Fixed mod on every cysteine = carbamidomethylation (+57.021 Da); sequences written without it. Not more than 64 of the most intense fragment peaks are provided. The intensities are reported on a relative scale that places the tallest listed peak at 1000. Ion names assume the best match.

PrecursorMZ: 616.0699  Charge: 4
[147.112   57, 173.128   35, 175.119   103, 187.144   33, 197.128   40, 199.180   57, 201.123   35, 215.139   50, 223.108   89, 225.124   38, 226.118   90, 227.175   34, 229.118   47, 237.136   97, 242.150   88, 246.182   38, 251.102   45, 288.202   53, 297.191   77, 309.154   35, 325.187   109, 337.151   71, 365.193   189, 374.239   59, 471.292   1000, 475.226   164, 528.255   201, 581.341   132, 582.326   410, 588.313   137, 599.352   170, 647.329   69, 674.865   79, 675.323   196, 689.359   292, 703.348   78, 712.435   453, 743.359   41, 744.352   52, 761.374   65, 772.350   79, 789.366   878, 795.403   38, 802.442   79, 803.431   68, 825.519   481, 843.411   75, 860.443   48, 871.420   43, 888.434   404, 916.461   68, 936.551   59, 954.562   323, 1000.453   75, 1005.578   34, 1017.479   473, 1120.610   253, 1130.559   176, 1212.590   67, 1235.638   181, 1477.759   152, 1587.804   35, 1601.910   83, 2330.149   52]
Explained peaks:
y1 +R: 175.119
y8: 1005.578
y9 +D: 1120.610
y10 +N[Deamidated]: 1235.638
y11++ +L: 674.865
y12 +E: 1477.759
b2 +LQ: 242.150
b6: 743.359
y13-H2O: 1587.804
y19-H2O: 2330.149
b2-NH3: 225.124
Peptide: LQEKEDLQELN[Deamidated]DRLAVYIDR
P(correct): 90%
Runners-up: none
Modified residues: deamidation on N11
Calculated mass: 2460.2496 Da
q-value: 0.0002
Source protein: Prelamin-A/C (LMNA, P02545)
Residues: 29-48
Organism: Homo sapiens

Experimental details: The material is from Homo sapiens. Experimental condition: material: kidney glomeruli (laser-microdissected, FFPE biopsy); clinical group: membranous nephropathy. Peptides were produced with trypsin as the protease. The experiment used Q Exactive as its mass spectrometer.